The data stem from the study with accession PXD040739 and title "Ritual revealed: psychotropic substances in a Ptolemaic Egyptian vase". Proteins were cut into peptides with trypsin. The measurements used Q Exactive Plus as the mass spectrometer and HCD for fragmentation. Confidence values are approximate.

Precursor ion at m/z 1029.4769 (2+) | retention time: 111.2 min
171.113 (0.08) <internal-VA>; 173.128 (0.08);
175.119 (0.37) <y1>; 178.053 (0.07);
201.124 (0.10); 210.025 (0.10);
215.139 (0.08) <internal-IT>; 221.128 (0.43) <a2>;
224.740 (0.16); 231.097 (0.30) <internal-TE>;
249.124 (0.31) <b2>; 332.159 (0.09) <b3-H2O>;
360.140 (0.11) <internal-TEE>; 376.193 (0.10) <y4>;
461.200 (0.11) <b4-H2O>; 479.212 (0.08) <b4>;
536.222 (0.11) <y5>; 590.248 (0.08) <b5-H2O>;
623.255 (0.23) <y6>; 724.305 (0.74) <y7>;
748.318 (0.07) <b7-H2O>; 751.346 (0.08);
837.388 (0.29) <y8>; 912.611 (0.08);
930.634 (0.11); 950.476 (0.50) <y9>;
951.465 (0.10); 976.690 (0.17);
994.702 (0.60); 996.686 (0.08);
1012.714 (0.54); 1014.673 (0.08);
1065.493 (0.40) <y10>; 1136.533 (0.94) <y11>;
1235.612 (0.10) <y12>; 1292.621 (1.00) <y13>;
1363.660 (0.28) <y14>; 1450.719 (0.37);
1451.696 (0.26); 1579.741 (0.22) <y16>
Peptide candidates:
#1 TFTEESAGVADLITSC[+57.0215]SGGR, probability 99%
Modified residues: carbamidomethylation on C16
Chemical formula: C84H136N24O34S
Monoisotopic mass: 2056.9371 Da
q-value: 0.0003
Neutral mass: 2056.939 Da
Residues whose order the peaks leave open: T1-F2, T3-E4, E5-S6, S17-G19